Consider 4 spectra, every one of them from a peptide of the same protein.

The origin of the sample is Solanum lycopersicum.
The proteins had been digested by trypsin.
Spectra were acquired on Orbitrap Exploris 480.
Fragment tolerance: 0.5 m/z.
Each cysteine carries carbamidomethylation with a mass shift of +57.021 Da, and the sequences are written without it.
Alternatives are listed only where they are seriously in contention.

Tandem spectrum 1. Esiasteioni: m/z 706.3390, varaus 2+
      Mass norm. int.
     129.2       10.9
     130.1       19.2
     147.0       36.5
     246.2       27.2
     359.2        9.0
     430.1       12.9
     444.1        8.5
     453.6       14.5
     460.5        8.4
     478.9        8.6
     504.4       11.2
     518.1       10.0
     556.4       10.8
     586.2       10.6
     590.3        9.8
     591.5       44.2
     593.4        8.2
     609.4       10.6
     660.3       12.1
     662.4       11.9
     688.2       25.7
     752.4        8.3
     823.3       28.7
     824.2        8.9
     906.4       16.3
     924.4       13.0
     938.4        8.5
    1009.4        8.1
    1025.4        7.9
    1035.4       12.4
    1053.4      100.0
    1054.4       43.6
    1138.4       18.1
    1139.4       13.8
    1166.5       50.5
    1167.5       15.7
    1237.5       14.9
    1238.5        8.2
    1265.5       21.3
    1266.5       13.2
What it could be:
1. DDGRTDYTEIVK [99%]
Assignments: y1 (147.0), y2 (246.2), y3 (359.2), y6 (752.4), y10²⁺ (591.5), b4 (444.1), b6 (660.3), b7 (823.3), b8 (924.4), b9 (1053.4), b10 (1166.5), b11 (1265.5), y1-H2O (129.2), y1-NH3 (130.1), b8-H2O (906.4), b9-H2O (1035.4), a9 (1025.4), a11 (1237.5), b7 13C (824.2), b9 13C (1054.4), b10 13C (1167.5), b11 13C (1266.5)

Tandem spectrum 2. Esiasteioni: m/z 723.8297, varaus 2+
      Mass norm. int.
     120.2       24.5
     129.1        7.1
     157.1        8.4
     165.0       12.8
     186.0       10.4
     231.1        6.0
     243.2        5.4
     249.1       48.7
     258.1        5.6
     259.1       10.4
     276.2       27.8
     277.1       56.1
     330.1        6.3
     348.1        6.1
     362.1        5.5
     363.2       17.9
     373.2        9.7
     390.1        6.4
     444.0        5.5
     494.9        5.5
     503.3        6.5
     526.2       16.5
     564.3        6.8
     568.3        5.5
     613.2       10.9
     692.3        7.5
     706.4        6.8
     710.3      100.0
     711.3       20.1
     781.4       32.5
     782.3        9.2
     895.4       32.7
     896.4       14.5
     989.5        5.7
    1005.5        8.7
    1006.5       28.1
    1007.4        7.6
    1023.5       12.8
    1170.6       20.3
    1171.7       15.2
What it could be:
1. FEFQNAPSYSEK [99%]
Assignments: y2 (276.2), y3 (363.2), y4 (526.2), y5 (613.2), y6 (710.3), y7 (781.4), y8 (895.4), y9 (1023.5), y10 (1170.6), b2 (277.1), y1-H2O (129.1), y2-H2O (258.1), y6-H2O (692.3), y9-H2O (1005.5), y9-NH3 (1006.5), y9-H2O²⁺ (503.3), a2 (249.1), b2-H2O or y2-NH3 (259.1), y6 13C (711.3), y7 13C (782.3), y8 13C (896.4), y9-NH3 13C (1007.4), y10 13C (1171.7)

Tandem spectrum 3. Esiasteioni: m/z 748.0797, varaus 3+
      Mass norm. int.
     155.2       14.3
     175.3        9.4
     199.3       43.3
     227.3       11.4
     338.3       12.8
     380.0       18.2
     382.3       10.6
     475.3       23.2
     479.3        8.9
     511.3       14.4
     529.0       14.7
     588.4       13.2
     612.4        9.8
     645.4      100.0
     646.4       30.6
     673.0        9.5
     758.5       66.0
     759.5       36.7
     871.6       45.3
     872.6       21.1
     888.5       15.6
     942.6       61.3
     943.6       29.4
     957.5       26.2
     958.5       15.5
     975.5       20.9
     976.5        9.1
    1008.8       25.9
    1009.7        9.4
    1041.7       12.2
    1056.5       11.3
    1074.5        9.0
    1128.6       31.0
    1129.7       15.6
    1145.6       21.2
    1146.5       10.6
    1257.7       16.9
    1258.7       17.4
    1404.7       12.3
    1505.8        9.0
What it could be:
1. LLPGLNETFESVALIGIHYR [99%]
Assignments: y1 (175.3), y2 (338.3), y3 (475.3), y4 (588.4), y5 (645.4), y6 (758.5), y6²⁺ (380.0), y7 (871.6), y8 (942.6), y9 (1041.7), y10 (1128.6), y11 (1257.7), y12 (1404.7), y13 (1505.8), y18²⁺ (1008.8), y18³⁺ (673.0), b2 (227.3), a2 (199.3), y5 13C (646.4), y6 13C (759.5), y7 13C (872.6), y8 13C (943.6), y10 13C (1129.7)

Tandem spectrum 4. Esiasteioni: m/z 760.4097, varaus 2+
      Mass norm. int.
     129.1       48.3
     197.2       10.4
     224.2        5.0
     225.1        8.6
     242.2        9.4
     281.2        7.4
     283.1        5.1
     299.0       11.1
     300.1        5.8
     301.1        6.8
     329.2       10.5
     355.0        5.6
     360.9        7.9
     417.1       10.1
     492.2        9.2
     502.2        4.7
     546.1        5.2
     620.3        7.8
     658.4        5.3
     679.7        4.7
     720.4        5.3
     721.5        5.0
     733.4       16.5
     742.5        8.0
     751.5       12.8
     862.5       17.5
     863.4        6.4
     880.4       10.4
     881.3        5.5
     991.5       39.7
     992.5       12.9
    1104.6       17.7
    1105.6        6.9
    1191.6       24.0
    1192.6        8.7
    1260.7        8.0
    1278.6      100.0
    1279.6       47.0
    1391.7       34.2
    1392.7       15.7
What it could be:
1. KLSSLEELQYGPR [99%]
Assignments: y4 (492.2), y5 (620.3), y6 (733.4), y7 (862.5), y8 (991.5), y9 (1104.6), y11 (1278.6), y12 (1391.7), b2 (242.2), b6 (658.4), y11-H2O (1260.7), b2-H2O (224.2), b2-NH3 (225.1), a3 (301.1), y3 or b3 (329.2), y10 or b10 (1191.6), prec-H2O²⁺ (751.5), y7 13C (863.4), y8 13C (992.5), y9 13C (1105.6), y11 13C (1279.6), y12 13C (1392.7)

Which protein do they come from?
Tocopherol cyclase (LOC101263925, A0A3Q7HS19).

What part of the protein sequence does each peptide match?
KLSSLEELQYGPR (132-144), DDGRTDYTEIVK (222-233), FEFQNAPSYSEK (291-302), LLPGLNETFESVALIGIHYR (337-356).

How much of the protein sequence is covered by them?
The peptides include 57 of the 498 residues of the protein (11%).